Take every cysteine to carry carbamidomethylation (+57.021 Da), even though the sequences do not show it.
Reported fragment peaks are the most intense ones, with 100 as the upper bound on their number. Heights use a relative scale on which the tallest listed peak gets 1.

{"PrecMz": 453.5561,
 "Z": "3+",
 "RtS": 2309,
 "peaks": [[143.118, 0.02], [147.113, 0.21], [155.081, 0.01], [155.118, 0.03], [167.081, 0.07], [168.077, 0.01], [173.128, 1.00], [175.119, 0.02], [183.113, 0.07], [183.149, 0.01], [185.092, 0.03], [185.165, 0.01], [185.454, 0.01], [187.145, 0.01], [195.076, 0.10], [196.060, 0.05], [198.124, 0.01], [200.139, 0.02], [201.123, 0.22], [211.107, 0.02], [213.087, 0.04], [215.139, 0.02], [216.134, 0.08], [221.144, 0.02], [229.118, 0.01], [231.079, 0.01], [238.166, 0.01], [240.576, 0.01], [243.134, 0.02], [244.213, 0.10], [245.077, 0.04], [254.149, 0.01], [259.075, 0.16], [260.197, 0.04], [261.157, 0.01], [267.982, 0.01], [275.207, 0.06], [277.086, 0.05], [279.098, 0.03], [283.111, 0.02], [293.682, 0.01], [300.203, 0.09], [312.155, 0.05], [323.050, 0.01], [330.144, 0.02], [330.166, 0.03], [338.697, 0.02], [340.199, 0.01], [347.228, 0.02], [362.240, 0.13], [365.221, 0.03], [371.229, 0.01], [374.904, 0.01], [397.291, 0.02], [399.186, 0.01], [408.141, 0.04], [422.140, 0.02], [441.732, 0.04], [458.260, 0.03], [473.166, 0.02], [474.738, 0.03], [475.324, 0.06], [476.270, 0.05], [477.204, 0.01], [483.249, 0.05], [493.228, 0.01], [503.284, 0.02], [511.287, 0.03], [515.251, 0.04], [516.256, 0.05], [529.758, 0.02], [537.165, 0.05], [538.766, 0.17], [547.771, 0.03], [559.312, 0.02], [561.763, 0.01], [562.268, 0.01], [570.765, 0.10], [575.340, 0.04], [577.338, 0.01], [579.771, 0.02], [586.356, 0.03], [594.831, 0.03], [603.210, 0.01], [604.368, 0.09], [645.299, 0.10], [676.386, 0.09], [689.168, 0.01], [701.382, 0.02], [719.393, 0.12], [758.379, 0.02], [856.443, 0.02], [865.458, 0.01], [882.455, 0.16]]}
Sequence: SIEM[Oxidation]YDEISKK
Chance of being right: 0.99
Modified residues: oxidation on M4
Precursor mass error: +2.2 ppm
Matched intensity: 62%
Source protein: Proteasome regulatory subunit, putative (EHI_182600, C4LV41)
Species: Entamoeba histolytica
Measured neutral mass: 1357.646 Da
Fragment assignments: 147.113 (y1); 275.207 (y2); 362.240 (y3); 475.324 (y4); 238.166 (y4 2+); 604.368 (y5); 719.393 (y6); 882.455 (y7); 441.732 (y7 2+); 515.251 (y8 2+); 579.771 (y9 2+); 201.123 (b2); 330.166 (b3); 477.204 (b4); 586.356 (y5-H2O); 293.682 (y5-H2O 2+); 701.382 (y6-H2O); 483.249 (y8-CH4SO 2+); 547.771 (y9-CH4SO 2+); 570.765 (y9-H2O 2+); 183.113 (b2-H2O); 312.155 (b3-H2O); 173.128 (a2); 198.124 (int(SK-H2O)); 215.139 (int(IE-CO)); 216.134 (int(SK)); 243.134 (int(IE)); 245.077 (int(DE)); 259.075 (int(EM[Oxidation]-H2O)); 277.086 (int(EM[Oxidation])); 279.098 (int(YD)); 408.141 (int(YDE)); 458.260 (int(EISK))
Likely interfering peptide: EVTVESIK [z=2] - 229.118 (b2); 260.197 (y2); 347.228 (y3); 476.270 (y4); 575.340 (y5); 676.386 (y6)

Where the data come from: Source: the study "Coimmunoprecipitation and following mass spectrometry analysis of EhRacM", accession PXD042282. Sample species: Entamoeba histolytica HM-1:IMSS. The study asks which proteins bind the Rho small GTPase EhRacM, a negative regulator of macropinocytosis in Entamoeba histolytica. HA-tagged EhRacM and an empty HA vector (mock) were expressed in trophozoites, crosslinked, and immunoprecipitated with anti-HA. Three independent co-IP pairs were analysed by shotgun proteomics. Recorded for this sample: strain: HM-1:IMSS; material: trophozoites; genotype: HA-EhRacM overexpression; treatment: DSP crosslinking; medium: BIS medium; extract: anti-HA co-immunoprecipitation eluate. The sample was digested using trypsin. What were the spectra measured on? Orbitrap Fusion Lumos.